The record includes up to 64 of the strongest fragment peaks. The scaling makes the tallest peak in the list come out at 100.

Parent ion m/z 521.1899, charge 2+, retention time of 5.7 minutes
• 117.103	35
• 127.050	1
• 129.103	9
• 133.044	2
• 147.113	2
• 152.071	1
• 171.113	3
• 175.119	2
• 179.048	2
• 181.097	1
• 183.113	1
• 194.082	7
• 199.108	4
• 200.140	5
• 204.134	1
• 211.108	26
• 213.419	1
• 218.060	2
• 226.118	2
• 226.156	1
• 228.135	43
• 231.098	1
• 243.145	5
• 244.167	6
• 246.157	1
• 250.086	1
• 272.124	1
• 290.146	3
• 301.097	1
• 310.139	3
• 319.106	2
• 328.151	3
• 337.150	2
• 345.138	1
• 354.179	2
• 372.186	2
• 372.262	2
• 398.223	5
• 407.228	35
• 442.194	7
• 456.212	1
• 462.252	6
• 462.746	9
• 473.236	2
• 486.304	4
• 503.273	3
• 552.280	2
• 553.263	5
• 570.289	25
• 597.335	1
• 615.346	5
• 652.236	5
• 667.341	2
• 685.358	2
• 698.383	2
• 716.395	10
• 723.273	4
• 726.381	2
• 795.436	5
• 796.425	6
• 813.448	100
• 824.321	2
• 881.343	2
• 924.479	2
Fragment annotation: y1 +R = 175.12 | y2 +D = 290.15 | y5 +SC[Carbamidomethyl]D = 652.24 | y6 +A = 723.27 | y7 +T = 824.32 | y8 +G = 881.34 | b2 +C[Carbamidomethyl]G = 218.06 | b3 +T = 319.11 | b3-H2O = 301.10 | a1 = 133.04
Sequence: C[Carbamidomethyl]GTASC[Carbamidomethyl]DDR, probable
Precursor error: +0.1 ppm
Share of listed intensity explained: 6%
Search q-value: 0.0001
Protein's organism: Danio rerio
Neutral mass: 1040.365 Da
Stretches of unproven order: S5-D7

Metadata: The sample is from Danio rerio. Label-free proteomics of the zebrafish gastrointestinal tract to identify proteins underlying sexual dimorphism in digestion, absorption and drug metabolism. Recorded for this sample: material: gastrointestinal tract. Digestion protease: trypsin. Peptides were fragmented with HCD and the spectra were recorded on Q Exactive HF.